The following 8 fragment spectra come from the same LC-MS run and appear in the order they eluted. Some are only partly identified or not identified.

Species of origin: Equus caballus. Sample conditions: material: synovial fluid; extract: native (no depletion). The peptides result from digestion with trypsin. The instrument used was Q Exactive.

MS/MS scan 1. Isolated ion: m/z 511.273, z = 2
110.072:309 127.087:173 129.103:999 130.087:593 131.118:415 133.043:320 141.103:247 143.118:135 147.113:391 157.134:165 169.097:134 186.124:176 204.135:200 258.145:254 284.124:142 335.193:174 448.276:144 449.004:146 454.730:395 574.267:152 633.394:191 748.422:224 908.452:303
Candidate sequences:
* IC(+57.02)DK(+57.02)LSTK [0.75]
Peak labels:
* 129.103 = y1-H2O
* 130.087 = y1-NH3
* 133.043 = imm(C(cam))
* 147.113 = y1
* 335.193 = y3
* 448.276 = y4
* 454.730 = y7++
* 574.267 = b4
* 633.394 = y5
* 748.422 = y6
* 908.452 = y7

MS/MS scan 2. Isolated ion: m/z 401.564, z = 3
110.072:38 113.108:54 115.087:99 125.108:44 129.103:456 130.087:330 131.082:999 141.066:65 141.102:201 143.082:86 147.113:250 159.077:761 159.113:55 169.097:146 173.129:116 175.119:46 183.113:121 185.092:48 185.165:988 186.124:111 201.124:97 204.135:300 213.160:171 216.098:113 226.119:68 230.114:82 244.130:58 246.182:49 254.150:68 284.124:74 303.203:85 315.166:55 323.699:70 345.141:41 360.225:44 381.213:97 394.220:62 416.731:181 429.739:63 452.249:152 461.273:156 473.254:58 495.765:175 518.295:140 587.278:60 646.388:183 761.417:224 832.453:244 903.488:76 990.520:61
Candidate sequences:
* VLSAADK(+57.02)TNVK [0.70]
Peak labels:
* 115.087 = int(AA-CO)
* 129.103 = y1-H2O
* 130.087 = y1-NH3
* 131.082 = int(SA-CO)
* 141.066 = int(SA-H2O)
* 143.082 = int(AA)
* 147.113 = y1
* 159.077 = int(SA)
* 173.129 = int(LS-CO)
* 183.113 = int(LS-H2O)
* 185.165 = a2
* 201.124 = int(LS)
* 213.160 = b2
* 216.098 = int(TN)
* 230.114 = int(SAA)
* 246.182 = y2
* 315.166 = int(TNV)
* 323.699 = y5++
* 345.141 = int(SAAD)
* 360.225 = y3
* 381.213 = y6++
* 416.731 = y7++
* 452.249 = y8++
* 461.273 = y4
* 495.765 = y9++
* 646.388 = y5
* 761.417 = y6
* 832.453 = y7
* 903.488 = y8
* 990.520 = y9

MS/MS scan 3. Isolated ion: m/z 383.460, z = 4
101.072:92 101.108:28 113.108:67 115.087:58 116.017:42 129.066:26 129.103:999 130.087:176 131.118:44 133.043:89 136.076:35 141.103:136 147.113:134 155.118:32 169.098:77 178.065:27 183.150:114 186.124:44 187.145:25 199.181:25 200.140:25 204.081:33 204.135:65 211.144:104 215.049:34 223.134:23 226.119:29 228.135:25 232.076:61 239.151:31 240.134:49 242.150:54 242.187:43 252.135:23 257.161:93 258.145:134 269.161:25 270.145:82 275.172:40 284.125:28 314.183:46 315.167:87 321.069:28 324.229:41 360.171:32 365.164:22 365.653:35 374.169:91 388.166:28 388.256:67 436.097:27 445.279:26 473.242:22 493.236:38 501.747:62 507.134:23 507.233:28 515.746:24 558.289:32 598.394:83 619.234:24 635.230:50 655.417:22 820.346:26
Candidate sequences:
* (+57.02)-LKAC(+57.02)C(+57.02)DKPLLQK [0.40]
* LKAC(+57.02)C(+57.02)DK(+57.02)PLLQK [0.25]
* LKAC(+57.02)C(+57.02)D(+57.02)KPLLQK [0.10]
These differ only in where the modification sits.
Peak labels (best match):
* 101.072 = imm(Q)
* 101.108 = imm(K)
* 129.103 = y1-H2O
* 130.087 = y1-NH3
* 133.043 = imm(C(cam))
* 141.103 = b2-H2O++
* 147.113 = y1
* 257.161 = y2-H2O
* 258.145 = y2-NH3
* 275.172 = y2
* 388.256 = y3
* 507.233 = b8-NH3++
* 515.746 = b8++
* 598.394 = y5

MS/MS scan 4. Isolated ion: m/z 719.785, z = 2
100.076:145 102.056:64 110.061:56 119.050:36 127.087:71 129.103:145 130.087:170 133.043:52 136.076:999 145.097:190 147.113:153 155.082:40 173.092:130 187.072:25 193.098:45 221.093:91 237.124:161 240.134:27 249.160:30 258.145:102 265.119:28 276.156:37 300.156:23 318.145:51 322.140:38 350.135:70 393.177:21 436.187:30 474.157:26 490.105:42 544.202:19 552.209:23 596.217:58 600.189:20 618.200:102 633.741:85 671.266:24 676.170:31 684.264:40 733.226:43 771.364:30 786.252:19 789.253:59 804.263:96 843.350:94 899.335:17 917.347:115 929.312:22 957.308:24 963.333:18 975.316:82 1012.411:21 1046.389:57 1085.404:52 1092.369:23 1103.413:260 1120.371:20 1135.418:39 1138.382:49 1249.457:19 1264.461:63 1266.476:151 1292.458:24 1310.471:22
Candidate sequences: no confident match

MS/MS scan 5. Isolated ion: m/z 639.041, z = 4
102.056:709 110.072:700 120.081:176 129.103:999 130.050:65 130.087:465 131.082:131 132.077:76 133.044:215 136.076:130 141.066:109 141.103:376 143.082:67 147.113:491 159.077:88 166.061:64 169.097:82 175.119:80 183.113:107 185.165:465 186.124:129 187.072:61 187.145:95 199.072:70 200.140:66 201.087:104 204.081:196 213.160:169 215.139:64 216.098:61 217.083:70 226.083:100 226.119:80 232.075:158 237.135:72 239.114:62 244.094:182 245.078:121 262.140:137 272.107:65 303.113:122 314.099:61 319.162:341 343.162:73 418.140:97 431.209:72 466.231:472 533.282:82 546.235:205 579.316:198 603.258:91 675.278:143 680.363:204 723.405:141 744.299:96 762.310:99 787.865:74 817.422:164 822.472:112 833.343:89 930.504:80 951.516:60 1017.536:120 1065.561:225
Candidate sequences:
* KC(+57.02)AADESAENC(+57.02)DK(+57.02)SLHTLFGDK [0.35]
* KC(+57.02)AADESAE(+57.02)NC(+57.02)DKSLHTLFGDK [0.25]
* KC(+57.02)AADESAENC(+57.02)D(+57.02)KSLHTLFGDK [0.15]
These differ only in where the modification sits.
Peak labels (best match):
* 102.056 = imm(E)
* 110.072 = imm(H)
* 120.081 = imm(F)
* 129.103 = y1-H2O
* 130.087 = y1-NH3
* 133.044 = imm(C(cam))
* 147.113 = y1
* 262.140 = y2
* 272.107 = b2-NH3
* 303.113 = int(C(+57.02)AA)
* 319.162 = y3
* 418.140 = int(C(+57.02)AAD)
* 431.209 = b4
* 466.231 = y4
* 546.235 = b5
* 579.316 = y5
* 675.278 = b6
* 680.363 = y6
* 744.299 = b7-H2O
* 762.310 = b7
* 787.865 = y13-NH3++
* 817.422 = y7
* 833.343 = b8
* 930.504 = y8
* 1017.536 = y9

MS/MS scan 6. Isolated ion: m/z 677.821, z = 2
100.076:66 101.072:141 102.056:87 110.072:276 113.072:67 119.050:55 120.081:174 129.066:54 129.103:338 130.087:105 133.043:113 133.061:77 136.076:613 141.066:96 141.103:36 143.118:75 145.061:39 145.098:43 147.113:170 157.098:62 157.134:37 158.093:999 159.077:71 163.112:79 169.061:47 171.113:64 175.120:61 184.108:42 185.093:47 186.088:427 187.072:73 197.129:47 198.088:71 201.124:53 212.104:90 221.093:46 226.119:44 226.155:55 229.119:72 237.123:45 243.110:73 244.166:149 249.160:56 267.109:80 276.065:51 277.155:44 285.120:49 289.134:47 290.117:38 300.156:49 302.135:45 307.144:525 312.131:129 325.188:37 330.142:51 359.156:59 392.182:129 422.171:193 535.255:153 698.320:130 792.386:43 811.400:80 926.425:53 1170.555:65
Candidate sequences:
* (+57.02)-GAGSVDLYLDC(+57.02)K [0.70]
Peak labels:
* 101.072 = int(AG-CO)
* 129.066 = int(AG)
* 129.103 = y1-H2O
* 130.087 = y1-NH3
* 133.043 = imm(C(cam))
* 136.076 = imm(Y)
* 145.061 = int(GS)
* 147.113 = y1
* 158.093 = a2
* 186.088 = b2
* 201.124 = int(DL-CO)
* 229.119 = int(DL)
* 243.110 = b3
* 249.160 = int(LY-CO)
* 276.065 = int(DC(+57.02))
* 277.155 = int(LY)
* 289.134 = y2-H2O
* 290.117 = y2-NH3
* 302.135 = int(SVD)
* 307.144 = y2
* 312.131 = b4-H2O
* 330.142 = b4
* 359.156 = int(GSVD)
* 392.182 = int(DLY)
* 422.171 = y3
* 535.255 = y4
* 698.320 = y5
* 811.400 = y6
* 926.425 = y7

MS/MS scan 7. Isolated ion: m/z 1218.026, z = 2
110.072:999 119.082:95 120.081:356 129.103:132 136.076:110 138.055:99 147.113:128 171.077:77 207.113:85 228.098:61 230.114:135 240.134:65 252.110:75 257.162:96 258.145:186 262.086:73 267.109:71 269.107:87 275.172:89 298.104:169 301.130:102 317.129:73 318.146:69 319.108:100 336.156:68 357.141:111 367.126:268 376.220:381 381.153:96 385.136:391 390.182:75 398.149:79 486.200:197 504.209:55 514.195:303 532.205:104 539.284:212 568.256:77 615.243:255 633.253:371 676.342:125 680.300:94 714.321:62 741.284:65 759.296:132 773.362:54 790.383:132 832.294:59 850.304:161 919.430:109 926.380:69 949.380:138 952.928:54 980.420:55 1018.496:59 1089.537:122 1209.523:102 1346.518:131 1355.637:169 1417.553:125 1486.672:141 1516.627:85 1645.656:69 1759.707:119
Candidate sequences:
* EGMVSIM(+15.99)SYRN(+0.98)ADYSYSMWK [0.55]
Peak labels:
* 129.103 = y1-H2O
* 136.076 = imm(Y)
* 147.113 = y1
* 486.200 = b5-H2O
* 504.209 = b5
* 633.253 = y10++
* 714.321 = y5
* 1209.523 = parent-NH3++

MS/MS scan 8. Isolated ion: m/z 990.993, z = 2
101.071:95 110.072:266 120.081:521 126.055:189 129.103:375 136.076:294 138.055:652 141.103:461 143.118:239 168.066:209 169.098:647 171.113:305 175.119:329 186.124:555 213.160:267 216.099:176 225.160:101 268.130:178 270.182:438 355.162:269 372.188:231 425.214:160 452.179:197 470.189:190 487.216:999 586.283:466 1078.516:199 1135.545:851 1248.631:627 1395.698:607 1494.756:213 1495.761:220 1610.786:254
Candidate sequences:
* (+57.02)-DAKDVFLGTFLYEYSR [0.55]
* DAK(+57.02)DVFLGTFLYEYSR [0.10]
These differ only in where the modification sits.
Peak labels (best match):
* 120.081 = imm(F)
* 136.076 = imm(Y)
* 143.118 = int(LG-CO)
* 171.113 = int(LG)
* 175.119 = y1
* 216.099 = a2
* 355.162 = b3-NH3
* 372.188 = b3
* 425.214 = y3
* 470.189 = b4-NH3
* 487.216 = b4
* 586.283 = b5
* 1078.516 = y8
* 1135.545 = y9
* 1248.631 = y10
* 1395.698 = y11
* 1494.756 = y12
* 1495.761 = y12 isotope